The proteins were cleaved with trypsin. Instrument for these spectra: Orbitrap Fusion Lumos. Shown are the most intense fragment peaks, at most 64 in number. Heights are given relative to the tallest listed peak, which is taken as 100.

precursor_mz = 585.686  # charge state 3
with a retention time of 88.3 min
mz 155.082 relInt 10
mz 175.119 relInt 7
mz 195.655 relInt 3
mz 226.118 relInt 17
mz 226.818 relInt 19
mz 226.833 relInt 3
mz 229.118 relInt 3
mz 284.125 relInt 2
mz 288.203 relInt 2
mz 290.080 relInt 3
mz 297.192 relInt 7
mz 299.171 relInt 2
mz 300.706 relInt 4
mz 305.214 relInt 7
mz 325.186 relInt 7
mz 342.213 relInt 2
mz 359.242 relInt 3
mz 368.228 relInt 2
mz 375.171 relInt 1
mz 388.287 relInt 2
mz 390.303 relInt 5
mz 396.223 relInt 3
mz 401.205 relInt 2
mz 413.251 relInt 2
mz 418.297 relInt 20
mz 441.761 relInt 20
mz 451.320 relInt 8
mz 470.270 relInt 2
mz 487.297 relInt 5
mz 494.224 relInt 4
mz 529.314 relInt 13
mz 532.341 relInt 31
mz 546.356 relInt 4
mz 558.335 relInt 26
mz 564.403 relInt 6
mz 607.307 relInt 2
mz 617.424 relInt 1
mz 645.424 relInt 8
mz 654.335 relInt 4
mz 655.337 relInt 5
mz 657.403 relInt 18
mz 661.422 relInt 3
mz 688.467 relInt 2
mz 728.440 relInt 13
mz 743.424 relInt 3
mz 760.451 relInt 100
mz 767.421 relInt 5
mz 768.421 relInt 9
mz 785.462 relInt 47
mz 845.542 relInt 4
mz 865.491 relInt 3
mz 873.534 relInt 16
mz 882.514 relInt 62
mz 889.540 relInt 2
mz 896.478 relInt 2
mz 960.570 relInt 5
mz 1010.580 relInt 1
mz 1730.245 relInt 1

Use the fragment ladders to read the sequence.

The precursor at m/z 585.686, charge 3+, has a neutral mass of 1754.036 Da.

y ions in order from the C-terminus, measured from water plus a proton (19.018):
y1 175.119: +156.101 = R
y2 288.203: +113.084 = L/I
y3 359.242: +71.039 = A
y4 487.297: +128.055 = Q
y5 558.335: +71.038 = A
y6 657.403: +99.068 = V
y7 728.440: +71.037 = A
y8 785.462: +57.022 = G
y9 882.514: +97.052 = P
Gap from the last y ion to MH+: 872.53 = a gap, not read here

b series, read from the N-terminus, beginning at a proton (1.007):
b1 418.297: +417.290 = L/I with the terminal +304.21
b2 532.341: +114.044 = N
b3 645.424: +113.083 = L/I
b4 760.451: +115.027 = D
b5 873.534: +113.083 = L/I

Peptide matched to the spectrum: [TMTpro]-INLDIPGAVAQALR, computed mass 1754.038 Da. Caveat: nothing in these steps tells L from I.

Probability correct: 99%
Fragment assignments: 175.119: y1, 288.203: y2, 359.242: y3, 487.297: y4, 558.335: y5, 657.403: y6, 728.440: y7, 785.462: y8, 882.514: y9, 441.761: y9++, 418.297: b1, 532.341: b2, 645.424: b3, 760.451: b4, 873.534: b5, 342.213: y3-NH3, 470.270: y4-NH3, 865.491: y9-NH3, 743.424: b4-NH3, 1010.580: b7-NH3, 390.303: a1, 617.424: a3, 845.542: a5, 155.082: int(PG), 226.118: int(PGA), 229.118: int(LD), 299.171: int(VAQ), 325.186: int(PGAV), 396.223: int(PGAVA), 305.214: intact tag